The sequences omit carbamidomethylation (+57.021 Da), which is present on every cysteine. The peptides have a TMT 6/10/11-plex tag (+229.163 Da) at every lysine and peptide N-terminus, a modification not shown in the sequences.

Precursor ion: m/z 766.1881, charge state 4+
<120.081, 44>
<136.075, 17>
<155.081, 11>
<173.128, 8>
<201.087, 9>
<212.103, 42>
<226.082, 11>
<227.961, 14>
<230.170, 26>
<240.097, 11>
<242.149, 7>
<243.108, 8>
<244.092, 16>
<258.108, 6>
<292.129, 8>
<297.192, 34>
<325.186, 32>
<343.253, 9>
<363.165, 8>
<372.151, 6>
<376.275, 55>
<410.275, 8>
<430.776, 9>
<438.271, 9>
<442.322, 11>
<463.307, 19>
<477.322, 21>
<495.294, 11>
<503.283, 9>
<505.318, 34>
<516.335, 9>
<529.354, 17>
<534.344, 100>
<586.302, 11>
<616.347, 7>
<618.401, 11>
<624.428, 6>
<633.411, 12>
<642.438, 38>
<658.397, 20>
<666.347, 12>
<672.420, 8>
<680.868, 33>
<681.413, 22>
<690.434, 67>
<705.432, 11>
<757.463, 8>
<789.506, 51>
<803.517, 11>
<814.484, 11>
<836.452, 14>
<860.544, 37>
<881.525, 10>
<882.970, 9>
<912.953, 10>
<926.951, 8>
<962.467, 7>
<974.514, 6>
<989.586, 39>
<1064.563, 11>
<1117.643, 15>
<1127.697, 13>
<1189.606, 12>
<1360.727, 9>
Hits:
* IVSLFAEQNELQYAVPGGLIGVGTK (prob. 99%)
PTMs: only the fixed ones
Explained intensity: 69%
Source protein: Eukaryotic translation initiation factor 2 subunit 3 (eIF2gamma, Q24208)
Neutral mass: 3060.723 Da
Marked peaks: y1 (376.28), y2 (477.32), y3 (534.34), y4 (633.41), y5 (690.43), y6 (803.52), y10 (1127.70), b1 (343.25), b2 (442.32), b3 (529.35), b4 (642.44), b5 (789.51), b6 (860.54), b7 (989.59), b8 (1117.64), b10 (1360.73), y3-H2O (516.34), y5-H2O (672.42), b4-H2O (624.43), int PG (155.08), int AE (201.09), int PGG (212.10), int NE-H2O (226.08), int EQ-H2O (240.10), int LQ (242.15), int QN (243.11), int NE (244.09), int EQ (258.11), int QY (292.13), int AVPG (325.19), int QYA (363.17), int EQN (372.15), int PGGLI (438.27), int PGGLIG (495.29), imm(F) (120.08), imm(Y) (136.08), cleaved tag (230.17)

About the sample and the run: Sample origin: Drosophila melanogaster. Conditions of this sample: material: embryos; time: 18-24 h after egg laying; extract: anti-HA immunoprecipitation; mixed conditions: BRWD3-HA IP and Oregon-R control IP, 3 replicates each. Digested with trypsin. Instrument and fragmentation method: Orbitrap Fusion, HCD.